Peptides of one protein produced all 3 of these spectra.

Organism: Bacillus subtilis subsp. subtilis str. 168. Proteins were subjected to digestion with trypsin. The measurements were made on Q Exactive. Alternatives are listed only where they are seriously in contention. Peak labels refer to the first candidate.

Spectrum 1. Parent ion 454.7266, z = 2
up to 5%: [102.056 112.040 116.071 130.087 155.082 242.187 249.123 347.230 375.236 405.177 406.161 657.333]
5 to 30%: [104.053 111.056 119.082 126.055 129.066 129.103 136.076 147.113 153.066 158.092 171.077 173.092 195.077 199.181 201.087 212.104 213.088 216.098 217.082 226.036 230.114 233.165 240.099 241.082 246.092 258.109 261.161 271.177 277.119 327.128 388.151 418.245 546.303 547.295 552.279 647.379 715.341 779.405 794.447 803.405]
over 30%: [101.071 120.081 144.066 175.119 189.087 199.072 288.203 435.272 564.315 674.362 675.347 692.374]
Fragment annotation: 175.119 (y1 +R), 288.203 (y2 +L), 435.272 (y3 +F), 564.315 (y4 +E), 692.374 (y5 +Q), 217.082 (b2 +DT), 158.092 (y1-NH3), 271.177 (y2-NH3), 418.245 (y3-NH3), 546.303 (y4-H2O), 674.362 (y5-H2O), 675.347 (y5-NH3), 199.072 (b2-H2O), 327.128 (b3-H2O), 189.087 (a2), 212.104 (internal TQ-H2O), 230.114 (internal TQ), 233.165 (internal FL-CO), 240.099 (internal QE-H2O), 249.123 (internal EF-CO), 258.109 (internal QE), 261.161 (internal FL), 277.119 (internal EF), 405.177 (internal QEF), 101.071 (Imm-Q), 102.056 (Imm-E), 120.081 (Imm-F)
Proposed peptides:
  DTQEFLR, probability 99%

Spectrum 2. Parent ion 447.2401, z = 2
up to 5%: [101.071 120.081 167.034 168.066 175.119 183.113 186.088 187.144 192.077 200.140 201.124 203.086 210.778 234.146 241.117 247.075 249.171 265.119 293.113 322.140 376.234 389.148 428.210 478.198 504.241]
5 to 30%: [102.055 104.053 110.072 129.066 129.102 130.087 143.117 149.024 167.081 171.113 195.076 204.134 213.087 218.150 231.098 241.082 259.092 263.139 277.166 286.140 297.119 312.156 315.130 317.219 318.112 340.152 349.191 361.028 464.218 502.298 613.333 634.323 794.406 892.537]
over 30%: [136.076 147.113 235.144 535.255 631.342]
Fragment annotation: 147.113 (y1 +K), 204.134 (y2 +G), 317.219 (y3 +L), 502.298 (y5 +GQ), 631.342 (y6 +E), 794.406 (y7 +Y), 263.139 (b2 +VY), 129.102 (y1-H2O), 130.087 (y1-NH3), 613.333 (y6-H2O), 235.144 (a2), 143.117 (internal LG-CO), 171.113 (internal LG), 186.088 (internal GQ), 265.119 (internal YE-CO), 293.113 (internal YE), 297.119 (internal EGQ-H2O), 315.130 (internal EGQ), 101.071 (Imm-Q), 102.055 (Imm-E), 136.076 (Imm-Y)
Proposed peptides:
  VYEGQLGK, probability 99%

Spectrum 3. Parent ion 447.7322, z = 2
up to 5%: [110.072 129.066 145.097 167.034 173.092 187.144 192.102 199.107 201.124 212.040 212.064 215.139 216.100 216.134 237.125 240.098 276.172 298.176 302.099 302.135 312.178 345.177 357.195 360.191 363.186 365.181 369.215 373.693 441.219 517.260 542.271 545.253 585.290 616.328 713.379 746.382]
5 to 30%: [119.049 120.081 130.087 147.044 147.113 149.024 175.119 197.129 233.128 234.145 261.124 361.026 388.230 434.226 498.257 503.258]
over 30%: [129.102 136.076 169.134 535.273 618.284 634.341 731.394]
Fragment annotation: 147.113 (y1 +K), 234.145 (y2 +S), 363.186 (y3 +E), 434.226 (y4 +A), 535.273 (y5 +T), 634.341 (y6 +V), 731.394 (y7 +P), 261.124 (b2 +YP), 360.191 (b3 +V), 129.102 (y1-H2O), 130.087 (y1-NH3), 216.134 (y2-H2O), 345.177 (y3-H2O), 517.260 (y5-H2O), 616.328 (y6-H2O), 713.379 (y7-H2O), 357.195 (y7-H2O++), 233.128 (a2), 145.097 (internal TA-CO), 169.134 (internal PV-CO), 173.092 (internal TA), 197.129 (internal PV), 201.124 (internal VT), 298.176 (internal PVT), 302.135 (internal TAE), 369.215 (internal PVTA), 498.257 (internal PVTAE), 585.290 (internal PVTAES), 136.076 (Imm-Y)
Proposed peptides:
  YPVTAESK, probability 99%

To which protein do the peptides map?
Putative dipeptidase YtjP (ytjP, O34944).

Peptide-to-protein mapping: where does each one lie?
DTQEFLR (17-23), YPVTAESK (350-357), VYEGQLGK (395-402).

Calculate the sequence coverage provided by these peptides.
The sequence coverage is 23 of 463 residues, equal to 5%.